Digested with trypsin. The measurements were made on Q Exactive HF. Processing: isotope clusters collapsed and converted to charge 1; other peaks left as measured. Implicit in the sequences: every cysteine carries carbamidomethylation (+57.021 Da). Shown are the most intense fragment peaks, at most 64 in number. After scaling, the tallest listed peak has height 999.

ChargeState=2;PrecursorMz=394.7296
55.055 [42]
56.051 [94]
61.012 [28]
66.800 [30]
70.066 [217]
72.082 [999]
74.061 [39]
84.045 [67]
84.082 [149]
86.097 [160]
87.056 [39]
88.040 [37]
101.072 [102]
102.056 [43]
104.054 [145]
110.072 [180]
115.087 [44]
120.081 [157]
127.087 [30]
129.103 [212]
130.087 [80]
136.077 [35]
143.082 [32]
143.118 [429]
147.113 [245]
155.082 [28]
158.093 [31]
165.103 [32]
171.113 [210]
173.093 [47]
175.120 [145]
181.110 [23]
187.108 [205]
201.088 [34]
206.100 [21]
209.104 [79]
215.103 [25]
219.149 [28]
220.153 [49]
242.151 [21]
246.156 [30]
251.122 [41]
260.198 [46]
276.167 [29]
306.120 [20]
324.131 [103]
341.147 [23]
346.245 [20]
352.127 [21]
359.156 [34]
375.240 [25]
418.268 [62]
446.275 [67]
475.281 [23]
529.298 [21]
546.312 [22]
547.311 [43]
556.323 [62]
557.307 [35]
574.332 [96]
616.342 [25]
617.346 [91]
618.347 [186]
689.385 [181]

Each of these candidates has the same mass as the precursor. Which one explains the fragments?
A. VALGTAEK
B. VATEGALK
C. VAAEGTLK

C fits best.

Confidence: 99%
Explained peaks: Imm-V (72.082) | a2 (143.118) | y1 (147.113) | y1-H2O (129.103) | b2 (171.113) | y6 (618.347) | y7 (689.385) | Imm-L/I (86.097) | Imm-K-NH3 (84.082) | y1-NH3 (130.087) | Imm-E-H2O (84.045) | y4 (418.268) | internal AE-CO (173.093) | y2 (260.198) | internal AA-CO (115.087) | y5 (547.311) | Imm-E (102.056) | Imm-T (74.061) | internal AE (201.088) | internal AEGT (359.156) | internal AA (143.082) | b3 (242.151) | y5-H2O (529.298)